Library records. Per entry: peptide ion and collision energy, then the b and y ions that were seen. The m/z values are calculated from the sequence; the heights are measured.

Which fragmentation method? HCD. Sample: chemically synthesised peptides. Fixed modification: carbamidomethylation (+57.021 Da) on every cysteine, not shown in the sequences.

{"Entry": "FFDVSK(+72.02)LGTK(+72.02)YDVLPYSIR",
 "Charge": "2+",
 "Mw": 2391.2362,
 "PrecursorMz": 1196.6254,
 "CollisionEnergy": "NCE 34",
 "peakList": [[1483.779, 70, "y12+"], [847.504, 32, "y7+"], [635.351, 44, "y5+"], [410.171, 100, "b3+"], [175.119, 98, "y1+"]]}

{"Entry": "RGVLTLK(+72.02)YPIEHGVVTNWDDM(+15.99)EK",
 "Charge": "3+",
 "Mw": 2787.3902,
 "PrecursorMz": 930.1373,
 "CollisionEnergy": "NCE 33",
 "peakList": [[1153.483, 40, "y9+"], [1054.415, 65, "y8+"], [953.367, 26, "y7+"], [839.324, 17, "y6+"], [653.245, 75, "y5+"], [538.218, 100, "y4+"], [423.191, 72, "y3+"], [276.155, 40, "y2+"], [212.099, 22, "y3++"], [157.103, 19, "b3++"], [147.113, 71, "y1+"]]}

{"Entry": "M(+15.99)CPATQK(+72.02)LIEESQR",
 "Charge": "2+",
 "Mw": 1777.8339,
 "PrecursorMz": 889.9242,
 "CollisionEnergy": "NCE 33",
 "peakList": [[1471.775, 100, "y12+"], [1374.722, 16, "y11+"], [1303.685, 45, "y10+"], [1202.638, 30, "y9+"], [1074.579, 48, "y8+"], [874.463, 48, "y7+"], [761.379, 44, "y6+"], [736.391, 26, "y12++"], [648.295, 44, "y5+"], [601.822, 1, "y9++"], [519.252, 25, "y4+"], [390.210, 23, "y3+"], [303.178, 42, "y2+"], [175.119, 42, "y1+"]]}

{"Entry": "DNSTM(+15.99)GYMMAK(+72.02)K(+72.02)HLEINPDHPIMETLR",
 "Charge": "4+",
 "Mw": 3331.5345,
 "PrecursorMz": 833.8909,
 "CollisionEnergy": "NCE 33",
 "peakList": [[1384.682, 7, "y22++"], [1274.640, 10, "y20++"], [972.469, 16, "y23+++"], [923.457, 57, "y22+++"], [907.965, 7, "y15++"], [904.450, 19, "y21+++"], [850.096, 30, "y20+++"], [672.351, 3, "y16+++"], [622.214, 3, "b6+"], [565.192, 5, "b5+"], [518.293, 23, "y4+"], [418.157, 7, "b4+"], [389.251, 24, "y3+"], [371.190, 6, "y9+++"], [317.109, 24, "b3+"], [288.203, 3, "y2+"], [230.077, 100, "b2+"], [175.119, 42, "y1+"]]}

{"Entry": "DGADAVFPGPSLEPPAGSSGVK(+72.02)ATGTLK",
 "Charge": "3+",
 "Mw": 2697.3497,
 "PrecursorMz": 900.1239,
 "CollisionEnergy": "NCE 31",
 "peakList": [[1442.785, 21, "y15+"], [1345.732, 9, "y14+"], [1177.642, 8, "y12+"], [1169.563, 2, "b25++"], [1127.537, 8, "b12+"], [1120.621, 3, "y11+"], [1033.589, 5, "y10+"], [1012.039, 5, "y21++"], [946.557, 14, "y9+"], [927.421, 6, "b10+"], [886.475, 16, "y18++"], [830.368, 1, "b9+"], [790.467, 8, "y7+"], [786.417, 1, "y16++"], [721.896, 100, "y15++"], [676.294, 17, "b7+"], [673.370, 22, "y14++"], [590.351, 14, "y6+"], [529.225, 24, "b6+"], [519.314, 6, "y5+"], [473.782, 1, "y9++"], [430.157, 29, "b5+"], [418.266, 17, "y4+"], [359.120, 17, "b4+"], [260.197, 9, "y2+"], [244.093, 17, "b3+"], [173.056, 6, "b2+"], [147.113, 15, "y1+"]]}

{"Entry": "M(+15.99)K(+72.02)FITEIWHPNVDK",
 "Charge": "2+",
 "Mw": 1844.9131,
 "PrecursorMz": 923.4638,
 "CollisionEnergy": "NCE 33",
 "peakList": [[1351.700, 11, "y11+"], [1238.616, 31, "y10+"], [895.442, 17, "y7+"], [709.363, 24, "y6+"], [709.359, 24, "b5+"], [572.304, 100, "y5+"], [495.227, 58, "b3+"], [475.251, 13, "y4+"], [348.159, 88, "b2+"], [147.113, 47, "y1+"]]}

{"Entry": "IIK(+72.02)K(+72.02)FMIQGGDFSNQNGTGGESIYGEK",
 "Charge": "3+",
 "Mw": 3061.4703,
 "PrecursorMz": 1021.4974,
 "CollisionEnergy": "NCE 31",
 "peakList": [[1916.826, 4, "y19+"], [1859.804, 5, "y18+"], [1802.783, 1, "y17+"], [1540.687, 10, "y15+"], [1453.655, 15, "y14+"], [1418.658, 1, "y25++"], [1375.729, 7, "b11+"], [1339.612, 9, "y13+"], [1218.542, 1, "y23++"], [1211.554, 42, "y12+"], [1146.659, 9, "b8+"], [1145.008, 1, "y22++"], [1097.511, 54, "y11+"], [1079.488, 13, "y21++"], [1062.525, 3, "b18++"], [1040.490, 42, "y10+"], [1022.946, 60, "y20++"], [1018.601, 27, "b7+"], [958.917, 1, "y19++"], [939.442, 62, "y9+"], [930.406, 41, "y18++"], [905.516, 52, "b6+"], [882.420, 23, "y8+"], [844.382, 1, "y16++"], [825.399, 13, "y7+"], [774.476, 26, "b5+"], [770.847, 3, "y15++"], [696.356, 32, "y6+"], [670.310, 10, "y13++"], [627.408, 26, "b4+"], [609.324, 16, "y5+"], [573.833, 2, "b8++"], [520.748, 1, "y10++"], [509.804, 5, "b7++"], [496.240, 100, "y4+"], [453.262, 2, "b6++"], [427.292, 65, "b3+"], [333.177, 79, "y3+"], [314.207, 6, "b4++"], [276.155, 17, "y2+"], [227.175, 8, "b2+"], [147.113, 36, "y1+"]]}

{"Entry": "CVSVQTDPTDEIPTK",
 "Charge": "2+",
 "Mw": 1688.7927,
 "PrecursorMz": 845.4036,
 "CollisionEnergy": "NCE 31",
 "peakList": [[1430.701, 16, "y13+"], [1343.669, 5, "y12+"], [1244.600, 10, "y11+"], [1116.542, 23, "y10+"], [1015.494, 14, "y9+"], [900.467, 58, "y8+"], [790.340, 3, "b7+"], [765.388, 4, "y14++"], [702.367, 2, "y6+"], [675.313, 2, "b6+"], [622.804, 5, "y11++"], [574.265, 1, "b5+"], [558.775, 1, "y10++"], [458.297, 12, "y4+"], [450.737, 2, "y8++"], [446.207, 4, "b4+"], [347.138, 41, "b3+"], [345.213, 100, "y3+"], [260.106, 67, "b2+"], [248.160, 11, "y2+"], [147.113, 25, "y1+"]]}

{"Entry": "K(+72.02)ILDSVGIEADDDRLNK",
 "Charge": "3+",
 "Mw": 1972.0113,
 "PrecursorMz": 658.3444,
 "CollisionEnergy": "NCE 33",
 "peakList": [[1546.734, 3, "y14+"], [1431.707, 5, "y13+"], [1344.675, 5, "y12+"], [1245.607, 89, "y11+"], [1188.585, 23, "y10+"], [1075.501, 100, "y9+"], [946.459, 78, "y8+"], [886.955, 6, "y16++"], [875.422, 38, "y7+"], [830.413, 45, "y15++"], [785.440, 15, "b7+"], [773.871, 17, "y14++"], [760.395, 28, "y6+"], [716.357, 23, "y13++"], [672.841, 14, "y12++"], [645.368, 23, "y5+"], [629.350, 10, "b5+"], [623.307, 34, "y11++"], [594.796, 8, "y10++"], [542.318, 6, "b4+"], [538.254, 13, "y9++"], [530.341, 19, "y4+"], [473.733, 8, "y8++"], [427.292, 16, "b3+"], [380.701, 3, "y6++"], [374.240, 4, "y3+"], [323.188, 3, "y5++"], [314.207, 41, "b2+"], [261.156, 8, "y2+"], [147.113, 20, "y1+"], [131.081, 2, "y2++"]]}

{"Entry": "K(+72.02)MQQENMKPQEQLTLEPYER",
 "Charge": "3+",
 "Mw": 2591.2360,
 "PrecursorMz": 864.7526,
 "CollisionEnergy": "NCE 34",
 "peakList": [[1630.844, 5, "y13+"], [1502.749, 100, "y12+"], [1405.696, 7, "y11+"], [1277.637, 17, "y10+"], [1148.595, 17, "y9+"], [1131.047, 5, "y18++"], [1020.536, 30, "y8+"], [907.452, 65, "y7+"], [843.403, 6, "b13++"], [815.925, 15, "y13++"], [806.404, 26, "y6+"], [751.878, 9, "y12++"], [693.320, 24, "y5+"], [588.281, 8, "b4+"], [564.278, 77, "y4+"], [467.225, 4, "y3+"], [460.222, 26, "b3+"], [332.164, 37, "b2+"], [175.119, 35, "y1+"]]}

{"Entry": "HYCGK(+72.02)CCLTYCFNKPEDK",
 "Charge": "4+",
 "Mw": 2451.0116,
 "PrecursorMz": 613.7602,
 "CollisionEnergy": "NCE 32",
 "peakList": [[982.899, 30, "b14++"], [877.441, 39, "y7+"], [867.868, 4, "y13++"], [772.325, 4, "y17+++"], [730.373, 20, "y6+"], [655.602, 5, "b14+++"], [616.330, 18, "y5+"], [600.771, 11, "y9++"], [574.889, 1, "b12+++"], [519.683, 18, "b7++"], [518.182, 13, "b4+"], [488.235, 100, "y4+"], [472.227, 11, "y11+++"], [439.224, 2, "y7++"], [418.168, 2, "b9+++"], [391.182, 10, "y3+"], [301.130, 67, "b2+"], [262.140, 71, "y2+"], [147.113, 70, "y1+"]]}

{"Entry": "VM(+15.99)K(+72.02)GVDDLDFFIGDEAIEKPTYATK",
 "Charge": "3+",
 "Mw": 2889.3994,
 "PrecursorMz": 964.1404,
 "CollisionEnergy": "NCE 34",
 "peakList": [[1944.959, 5, "y17+"], [1829.932, 4, "y16+"], [1682.864, 14, "y15+"], [1535.795, 30, "y14+"], [1422.711, 83, "y13+"], [1365.690, 16, "y12+"], [1355.619, 3, "b11+"], [1322.655, 8, "y23++"], [1250.663, 17, "y11+"], [1222.597, 7, "y22++"], [1208.550, 11, "b10+"], [1144.552, 17, "y20++"], [1121.620, 22, "y10+"], [1061.482, 25, "b9+"], [1050.583, 23, "y9+"], [1029.525, 3, "y18++"], [972.983, 6, "y17++"], [946.455, 4, "b8+"], [937.499, 37, "y8+"], [915.470, 8, "y16++"], [841.935, 8, "y15++"], [833.371, 11, "b7+"], [808.456, 36, "y7+"], [768.401, 9, "y14++"], [718.344, 4, "b6+"], [711.859, 15, "y13++"], [683.348, 4, "y12++"], [680.361, 100, "y6+"], [625.835, 3, "y11++"], [603.317, 9, "b5+"], [583.309, 4, "y5+"], [561.314, 9, "y10++"], [531.245, 2, "b9++"], [525.795, 3, "y9++"], [504.249, 20, "b4+"], [482.261, 11, "y4+"], [473.731, 2, "b8++"], [447.227, 24, "b3+"], [319.198, 15, "y3+"], [248.160, 16, "y2+"], [247.111, 37, "b2+"], [147.113, 10, "y1+"]]}

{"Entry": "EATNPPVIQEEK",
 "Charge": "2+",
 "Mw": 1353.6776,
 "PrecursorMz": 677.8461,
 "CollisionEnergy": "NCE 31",
 "peakList": [[1225.642, 1, "y11+"], [1208.579, 1, "b11+"], [1154.605, 2, "y10+"], [1053.557, 8, "y9+"], [950.494, 1, "b9+"], [939.515, 100, "y8+"], [842.462, 38, "y7+"], [822.436, 1, "b8+"], [745.409, 3, "y6+"], [709.352, 1, "b7+"], [646.341, 12, "y5+"], [610.283, 1, "b6+"], [577.806, 1, "y10++"], [533.257, 8, "y4+"], [527.282, 1, "y9++"], [513.230, 1, "b5+"], [470.261, 59, "y8++"], [421.735, 6, "y7++"], [416.178, 3, "b4+"], [405.198, 4, "y3+"], [373.208, 1, "y6++"], [302.135, 6, "b3+"], [276.155, 5, "y2+"], [201.087, 15, "b2+"], [147.113, 5, "y1+"]]}

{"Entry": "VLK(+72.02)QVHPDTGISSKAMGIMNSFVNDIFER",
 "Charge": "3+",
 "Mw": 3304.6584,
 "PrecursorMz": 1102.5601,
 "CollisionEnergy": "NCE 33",
 "peakList": [[1541.742, 32, "y13+"], [1371.636, 100, "y11+"], [1240.596, 85, "y10+"], [1126.553, 40, "y9+"], [1039.521, 41, "y8+"], [892.452, 37, "y7+"], [817.449, 20, "b15++"], [793.384, 60, "y6+"], [564.314, 19, "y4+"], [451.230, 29, "y3+"], [226.119, 24, "y3++"], [213.160, 34, "b2+"], [175.119, 77, "y1+"]]}